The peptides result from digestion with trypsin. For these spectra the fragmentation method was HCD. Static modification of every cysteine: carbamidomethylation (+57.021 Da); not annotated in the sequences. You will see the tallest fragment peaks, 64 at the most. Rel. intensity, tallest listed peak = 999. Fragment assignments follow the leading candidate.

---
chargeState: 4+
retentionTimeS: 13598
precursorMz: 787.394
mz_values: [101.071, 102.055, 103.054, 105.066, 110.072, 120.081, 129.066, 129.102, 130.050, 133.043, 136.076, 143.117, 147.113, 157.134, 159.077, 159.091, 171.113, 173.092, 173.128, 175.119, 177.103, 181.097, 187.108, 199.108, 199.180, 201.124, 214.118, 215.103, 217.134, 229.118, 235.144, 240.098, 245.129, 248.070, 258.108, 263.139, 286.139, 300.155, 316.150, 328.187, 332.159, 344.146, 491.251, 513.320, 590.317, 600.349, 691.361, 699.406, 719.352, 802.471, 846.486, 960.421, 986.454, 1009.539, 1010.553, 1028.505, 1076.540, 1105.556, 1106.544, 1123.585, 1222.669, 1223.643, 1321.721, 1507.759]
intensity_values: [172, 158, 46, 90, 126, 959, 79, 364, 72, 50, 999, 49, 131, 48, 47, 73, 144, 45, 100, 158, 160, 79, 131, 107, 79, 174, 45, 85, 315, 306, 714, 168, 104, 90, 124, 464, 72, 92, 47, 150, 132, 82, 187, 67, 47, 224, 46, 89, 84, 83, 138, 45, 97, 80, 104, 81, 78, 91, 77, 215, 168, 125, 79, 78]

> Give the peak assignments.
101.071 Imm-Q | 102.055 Imm-E | 110.072 Imm-H | 120.081 Imm-F | 129.102 y1-18 | 133.043 Imm-C(cam) | 136.076 Imm-Y | 143.117 int AV-28 | 147.113 y1 | 171.113 int AV | 173.128 int SL-28 | 187.108 int VS | 201.124 int SL | 214.118 int VN | 215.103 int DV | 229.118 int ID | 235.144 a2 | 240.098 int EQ-18 | 245.129 b2-18 | 248.070 int SC | 258.108 int EQ | 263.139 b2 | 286.139 int DAV | 300.155 int LDA | 316.150 int SLD | 328.187 int VID | 332.159 int PFS | 344.146 int DVE | 491.251 b4 | 513.320 y4 | 590.317 b5 | 600.349 y5 | 691.361 a6 | 699.406 y6 | 719.352 b6 | 846.486 y7 | 1009.539 y8 | 1028.505 y18(2+) | 1106.544 y9-17 | 1123.585 y9 | 1222.669 y10 | 1321.721 y11

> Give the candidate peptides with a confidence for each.
YVIDVEQPFSCTSLDAVVNYFVSHTKK
How sure: 0.99
Also possible: n/a

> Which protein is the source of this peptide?
Signal-transducing adaptor protein 2 (STAP2, Q9UGK3), residues 213 to 239.

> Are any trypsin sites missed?
1 missed, following K26.

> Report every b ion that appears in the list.
b2, b4, b5 and b6.